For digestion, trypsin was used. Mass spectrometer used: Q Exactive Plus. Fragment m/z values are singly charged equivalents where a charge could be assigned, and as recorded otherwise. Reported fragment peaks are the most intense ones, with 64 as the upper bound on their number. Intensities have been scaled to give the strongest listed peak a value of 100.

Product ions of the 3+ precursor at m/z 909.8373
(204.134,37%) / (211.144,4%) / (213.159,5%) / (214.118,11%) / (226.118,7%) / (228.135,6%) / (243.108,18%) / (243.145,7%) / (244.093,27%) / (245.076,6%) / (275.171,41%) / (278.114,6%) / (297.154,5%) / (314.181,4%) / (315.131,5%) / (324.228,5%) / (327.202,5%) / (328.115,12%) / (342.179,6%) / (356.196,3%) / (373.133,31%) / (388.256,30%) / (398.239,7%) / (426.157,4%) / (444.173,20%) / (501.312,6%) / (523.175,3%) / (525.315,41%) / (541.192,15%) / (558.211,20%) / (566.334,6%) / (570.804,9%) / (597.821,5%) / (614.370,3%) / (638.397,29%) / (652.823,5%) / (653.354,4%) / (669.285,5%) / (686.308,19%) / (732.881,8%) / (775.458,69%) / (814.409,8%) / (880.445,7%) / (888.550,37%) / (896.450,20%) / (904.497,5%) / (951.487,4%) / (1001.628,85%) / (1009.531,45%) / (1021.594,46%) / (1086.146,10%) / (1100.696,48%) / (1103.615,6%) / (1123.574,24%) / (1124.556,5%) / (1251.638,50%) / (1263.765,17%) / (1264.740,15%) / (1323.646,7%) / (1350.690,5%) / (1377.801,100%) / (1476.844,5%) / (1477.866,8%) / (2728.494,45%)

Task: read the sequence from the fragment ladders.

The uncharged mass of the precursor at m/z 909.8373 (3+) is 2726.490 Da.

y series read C-terminus first; origin at water plus a proton (19.018):
y2 204.134: +185.116 = a gap (could be G + K, in either order)
y3 275.171: +71.037 = A
y4 388.256: +113.085 = L/I
y5 525.315: +137.059 = H
y6 638.397: +113.082 = L/I
y7 775.458: +137.061 = H
y8 888.550: +113.092 = L/I
y9 1001.628: +113.078 = L/I
y10 1100.696: +99.068 = V
y11 1263.765: +163.069 = Y
y12 1377.801: +114.036 = N
Last y ion to whole peptide (MH+): 1349.70 = a stretch that the mass alone does not identify

Stepping through the b ions from the N-terminus, beginning from a proton (1.007):
b? 244.093: +243.086 = a gap (could be D + Q, or E + N, or G + W, in either order)
b? 373.133: +129.040 = E
b? 444.173: +71.040 = A
b? 558.211: +114.038 = N
b? 686.308: +128.097 = K
b? 896.450: +210.142 = a gap (could be L/I + P, in either order)
b? 1009.531: +113.081 = L/I
b? 1123.574: +114.043 = N
b? 1251.638: +128.064 = Q
b? 1350.690: +99.052 = V

These singly charged ions give only part of the sequence: (243.086 Da)EANK(210.142 Da)LNQVNYVLLHLHLA(185.116 Da). Mass does not tell L from I, so L stands for either.

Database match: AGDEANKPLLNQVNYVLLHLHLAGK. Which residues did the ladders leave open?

- AGD: calculated 243.086, observed 243.086
- PL: calculated 210.137, observed 210.142
- GK: calculated 185.116, observed 185.116
The peptide's calculated mass is 2726.487 Da.

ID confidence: near certain
Annotated peaks: y2 = 204.134, internal PL = 211.144, internal VL = 213.159, internal VN = 214.118, internal LN = 228.135, internal NQ = 243.108, internal NK = 243.145, b3 = 244.093, internal DE = 245.076, y3 = 275.171, internal NY = 278.114, internal ANK = 314.181, internal EAN = 315.131, internal PLL = 324.228, internal NQV = 342.179, internal LNQ = 356.196, b4 = 373.133, y4 = 388.256, b5-H2O = 426.157, b5 = 444.173, y9^2+ = 501.312, y5 = 525.315, b6-NH3 = 541.192, b6 = 558.211, y6 = 638.397, b7-NH3 = 669.285, b7 = 686.308, b14^2+ = 732.881, y7 = 775.458, b15^2+ = 814.409, y8 = 888.550, b9 = 896.450, y9 = 1001.628, b10 = 1009.531, y18^2+ = 1021.594, y10 = 1100.696, b11 = 1123.574, b12 = 1251.638, y11 = 1263.765, b13 = 1350.690, y12 = 1377.801